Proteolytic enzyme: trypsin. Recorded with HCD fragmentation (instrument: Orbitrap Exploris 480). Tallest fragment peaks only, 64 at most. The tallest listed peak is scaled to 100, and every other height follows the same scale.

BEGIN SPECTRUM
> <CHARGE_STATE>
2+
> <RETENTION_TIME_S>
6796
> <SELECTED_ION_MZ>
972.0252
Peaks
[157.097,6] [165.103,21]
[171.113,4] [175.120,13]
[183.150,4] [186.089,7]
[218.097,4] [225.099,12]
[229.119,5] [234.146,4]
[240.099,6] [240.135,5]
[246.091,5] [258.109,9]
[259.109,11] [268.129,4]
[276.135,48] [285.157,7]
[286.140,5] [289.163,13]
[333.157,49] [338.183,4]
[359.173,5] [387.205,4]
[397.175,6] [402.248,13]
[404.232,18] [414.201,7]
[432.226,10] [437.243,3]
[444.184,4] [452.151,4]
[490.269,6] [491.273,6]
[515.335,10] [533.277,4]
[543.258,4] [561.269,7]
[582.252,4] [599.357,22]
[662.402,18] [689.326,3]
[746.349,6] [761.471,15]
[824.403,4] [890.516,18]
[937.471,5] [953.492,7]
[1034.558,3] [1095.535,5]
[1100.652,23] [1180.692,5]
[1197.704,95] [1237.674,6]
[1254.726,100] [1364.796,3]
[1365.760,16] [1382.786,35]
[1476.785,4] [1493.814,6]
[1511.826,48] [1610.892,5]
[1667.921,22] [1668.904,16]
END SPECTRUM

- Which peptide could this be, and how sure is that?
  - FQGVEQGPPIEVFLLNR (prob. 99%)

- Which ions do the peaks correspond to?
  y11 (1254.726); y10 (1197.704); b3 (333.157); b2 (276.135); y13 (1511.826); y12 (1382.786); y9 (1100.652); y15 (1667.921); y10(2+) (599.357); a4 (404.232); y7 (890.516); y5 (662.402); y12-NH3 (1365.760); y6 (761.471); y2 (289.163); y1 (175.120); y3 (402.248); b2-NH3 (259.109); b4 (432.226); y4 (515.335); EQ internal (258.109); QGV internal (285.157); QGVE internal (414.201); b5 (561.269); QG internal (186.089); y13-H2O (1493.814); GV internal (157.097); EQ-H2O internal (240.099); b7 (746.349); GVE internal (286.140); VE internal (229.119); y14 (1610.892); b5-H2O (543.258); GVE-H2O internal (268.129); a5 (533.277); PPIE internal (437.243); b6 (689.326)

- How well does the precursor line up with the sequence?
  Theory gives m/z 972.0229; the error is then +2.4 ppm.

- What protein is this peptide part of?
  Aspartate aminotransferase (A0A8R1WID8), residues 5 to 21.